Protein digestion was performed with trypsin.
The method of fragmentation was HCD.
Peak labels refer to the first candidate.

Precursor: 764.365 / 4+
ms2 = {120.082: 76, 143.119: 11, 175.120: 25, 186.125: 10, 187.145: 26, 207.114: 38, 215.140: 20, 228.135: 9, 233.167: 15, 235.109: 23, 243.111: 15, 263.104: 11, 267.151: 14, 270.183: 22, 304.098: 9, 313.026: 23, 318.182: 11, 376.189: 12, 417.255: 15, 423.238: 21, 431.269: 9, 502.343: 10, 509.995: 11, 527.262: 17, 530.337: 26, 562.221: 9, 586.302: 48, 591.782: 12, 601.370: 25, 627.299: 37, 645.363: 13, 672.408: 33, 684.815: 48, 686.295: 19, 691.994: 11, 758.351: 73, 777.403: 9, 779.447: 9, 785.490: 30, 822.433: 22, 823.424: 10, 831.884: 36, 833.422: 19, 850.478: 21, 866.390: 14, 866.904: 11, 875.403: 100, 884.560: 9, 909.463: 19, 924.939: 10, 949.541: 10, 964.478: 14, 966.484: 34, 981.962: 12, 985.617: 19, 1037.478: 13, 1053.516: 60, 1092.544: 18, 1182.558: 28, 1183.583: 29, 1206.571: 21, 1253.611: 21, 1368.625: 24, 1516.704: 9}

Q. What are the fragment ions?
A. {"y1": 175.120, "y3": 423.238, "y4": 586.302, "y6": 822.433, "y7": 909.463, "y8": 966.484, "y9": 1053.516, "y9^2+": 527.262, "y10": 1182.558, "y10^2+": 591.782, "y11": 1253.611, "y11^2+": 627.299, "y12": 1368.625, "y12^2+": 684.815, "y13^2+": 758.351, "y14^2+": 831.884, "y15^2+": 875.403, "y16^2+": 924.939, "y17^2+": 981.962, "b3": 270.183, "b4": 417.255, "b5": 530.337, "b6": 645.363, "b8": 833.422, "b9": 964.478, "b11": 1206.571, "y15-H2O^2+": 866.390, "y18-NH3^2+": 1037.478, "a5": 502.343, "internal SF-CO": 207.114, "internal SF": 235.109, "internal QN": 243.111, "internal FD": 263.104, "internal DMG": 304.098, "internal GIF": 318.182, "internal FLD": 376.189, "internal GIFL": 431.269, "imm. F": 120.082}

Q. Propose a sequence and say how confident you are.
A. VGIFLDMGMQNVSFFDAESGSHVYTFR
Match probability: 0.99

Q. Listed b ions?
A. b3, b4, b5, b6, b8, b9 and b11.

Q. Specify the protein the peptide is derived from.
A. Ret finger protein-like 2 (RFPL2, O75678), residues 306 to 332; number of other genes with the same peptide: 1.

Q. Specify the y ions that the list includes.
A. y1, y3, y4, y6, y7, y8, y9, y10, y11, y12, y13, y14, y15, y16 and y17.

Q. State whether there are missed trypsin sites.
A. It has none.